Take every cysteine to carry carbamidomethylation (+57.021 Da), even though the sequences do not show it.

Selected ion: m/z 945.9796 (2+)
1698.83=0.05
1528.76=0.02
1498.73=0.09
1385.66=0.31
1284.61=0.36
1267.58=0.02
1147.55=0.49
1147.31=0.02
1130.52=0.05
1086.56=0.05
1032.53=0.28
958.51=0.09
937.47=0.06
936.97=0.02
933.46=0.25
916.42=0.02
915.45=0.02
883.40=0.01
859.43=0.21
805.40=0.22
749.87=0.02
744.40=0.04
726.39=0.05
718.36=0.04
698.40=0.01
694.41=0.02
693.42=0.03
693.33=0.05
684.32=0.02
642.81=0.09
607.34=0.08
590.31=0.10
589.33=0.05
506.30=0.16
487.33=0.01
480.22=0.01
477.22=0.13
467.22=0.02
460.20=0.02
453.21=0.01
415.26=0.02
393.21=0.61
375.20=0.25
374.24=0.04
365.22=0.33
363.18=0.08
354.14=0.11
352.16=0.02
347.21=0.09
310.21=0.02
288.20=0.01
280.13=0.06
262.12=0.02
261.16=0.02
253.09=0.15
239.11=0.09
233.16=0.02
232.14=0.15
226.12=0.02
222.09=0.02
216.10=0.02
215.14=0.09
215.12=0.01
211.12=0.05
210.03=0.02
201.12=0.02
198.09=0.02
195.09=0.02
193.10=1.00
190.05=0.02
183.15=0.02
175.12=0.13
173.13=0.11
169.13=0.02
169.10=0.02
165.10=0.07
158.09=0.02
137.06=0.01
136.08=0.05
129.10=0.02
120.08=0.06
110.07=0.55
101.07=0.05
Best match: no peptide assigned

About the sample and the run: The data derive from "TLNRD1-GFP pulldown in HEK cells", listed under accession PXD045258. The sample was sourced from Homo sapiens. Recorded for this sample: strain: HEK293T; material: cell lysate; genotype: transient expression of GFP-TLNRD1; treatment: GFP-TLNRD1 bait; medium: DMEM with 10% fetal bovine serum; extract: GFP-Trap pulldown. Cleaved with trypsin. Spectra were recorded on Orbitrap Fusion Lumos using HCD fragmentation.